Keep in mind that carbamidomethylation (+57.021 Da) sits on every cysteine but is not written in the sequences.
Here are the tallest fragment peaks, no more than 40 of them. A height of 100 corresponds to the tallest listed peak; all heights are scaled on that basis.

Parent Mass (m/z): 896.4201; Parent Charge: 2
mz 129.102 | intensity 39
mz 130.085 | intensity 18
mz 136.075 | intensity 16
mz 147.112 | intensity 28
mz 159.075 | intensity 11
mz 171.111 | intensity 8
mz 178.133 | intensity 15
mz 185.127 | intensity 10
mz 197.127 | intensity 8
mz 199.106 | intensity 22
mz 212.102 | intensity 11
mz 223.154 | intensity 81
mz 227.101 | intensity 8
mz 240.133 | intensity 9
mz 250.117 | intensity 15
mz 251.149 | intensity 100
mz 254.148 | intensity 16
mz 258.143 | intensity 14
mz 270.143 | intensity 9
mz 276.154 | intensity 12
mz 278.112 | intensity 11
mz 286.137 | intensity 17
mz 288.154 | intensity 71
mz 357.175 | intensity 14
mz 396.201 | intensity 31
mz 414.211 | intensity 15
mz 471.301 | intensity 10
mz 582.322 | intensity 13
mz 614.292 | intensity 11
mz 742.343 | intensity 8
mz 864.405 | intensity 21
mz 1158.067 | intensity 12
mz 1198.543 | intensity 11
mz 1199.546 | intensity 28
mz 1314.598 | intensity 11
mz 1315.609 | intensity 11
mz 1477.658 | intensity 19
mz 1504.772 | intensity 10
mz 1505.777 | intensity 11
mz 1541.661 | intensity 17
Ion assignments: 147.112 -> y1+, 276.154 -> y2+, 1541.661 -> y12+, 251.149 -> b2+, 414.211 -> b3+, 614.292 -> b5+, 742.343 -> b6+, 129.102 -> y1-H2O+, 130.085 -> y1-NH3+, 258.143 -> y2-H2O+, 396.201 -> b3-H2O+, 223.154 -> a2+, 864.405 -> parent-CH4SO++, 136.075 -> imm(Y)
Top candidate: HLYAEQQLQEM(+15.99)EEK
P(correct): 90%
Monoisotopic mass: 1790.8145 Da
Precursor mass error: +6.2 ppm
Share of listed intensity explained: 51%
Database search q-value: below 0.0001
Observed mass: 1790.826 Da
Residues the ladder does not order: H1-L2, A4-E5, Q7-E12

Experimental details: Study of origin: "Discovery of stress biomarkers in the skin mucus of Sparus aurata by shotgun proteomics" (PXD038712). Taxonomy: Sparus aurata. Conditions of this sample: material: skin mucus; treatment: hypoxia. Proteins were cut into peptides with trypsin. Measured on Q Exactive.